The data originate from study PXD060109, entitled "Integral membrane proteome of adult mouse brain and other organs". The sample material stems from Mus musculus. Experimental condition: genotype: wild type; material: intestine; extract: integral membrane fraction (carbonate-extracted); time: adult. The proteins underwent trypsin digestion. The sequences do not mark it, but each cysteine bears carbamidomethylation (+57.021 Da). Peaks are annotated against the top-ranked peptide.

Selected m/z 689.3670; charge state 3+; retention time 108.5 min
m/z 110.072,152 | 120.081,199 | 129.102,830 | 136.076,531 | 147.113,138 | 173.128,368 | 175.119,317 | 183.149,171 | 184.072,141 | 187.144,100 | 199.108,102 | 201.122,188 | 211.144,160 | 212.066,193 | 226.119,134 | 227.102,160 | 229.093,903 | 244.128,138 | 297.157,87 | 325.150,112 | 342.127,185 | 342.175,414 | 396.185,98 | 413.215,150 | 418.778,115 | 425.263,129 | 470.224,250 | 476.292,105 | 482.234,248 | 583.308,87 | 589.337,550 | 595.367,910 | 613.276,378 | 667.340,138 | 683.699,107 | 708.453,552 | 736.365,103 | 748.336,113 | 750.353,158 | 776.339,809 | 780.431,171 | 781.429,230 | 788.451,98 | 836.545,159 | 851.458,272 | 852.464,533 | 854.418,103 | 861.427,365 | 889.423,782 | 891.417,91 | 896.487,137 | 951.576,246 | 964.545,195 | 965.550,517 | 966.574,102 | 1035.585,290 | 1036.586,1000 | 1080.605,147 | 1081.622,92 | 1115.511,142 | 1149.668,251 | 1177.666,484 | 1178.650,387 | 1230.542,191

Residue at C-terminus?
Arginine, written R.

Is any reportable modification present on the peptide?
Modified: yes (cyclisation to pyroglutamate on the N-terminus).

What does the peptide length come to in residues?
17 amino acid residues.

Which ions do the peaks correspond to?
175.119 = y1, 425.263 = y3, 595.367 = y5, 708.453 = y6, 836.545 = y7, 418.778 = y7++, 951.576 = y8, 476.292 = y8++, 1080.605 = y9, 1177.666 = y10, 589.337 = y10++, 482.234 = b4, 613.276 = b5, 776.339 = b6, 889.423 = b7, 1115.511 = b9, 1230.542 = b10, 736.365 = b12++, 861.427 = a7, 683.699 = parent-NH3+++, 183.149 = internal-LP-CO, 199.108 = internal-PE-CO, 211.144 = internal-LP, 227.102 = internal-PE, 244.128 = internal-DK, 342.127 = internal-PED, 470.224 = internal-PEDK, 583.308 = internal-PEDKI, 110.072 = H immonium, 136.076 = Y immonium

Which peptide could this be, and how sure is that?
- (-17.03)-QRVDMYLPEDKIGLHLR, almost certain, 99%

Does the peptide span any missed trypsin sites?
2 left uncut: after R2 and K11.

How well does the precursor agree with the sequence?
A theoretical m/z of 689.3666 puts the error at +0.6 ppm.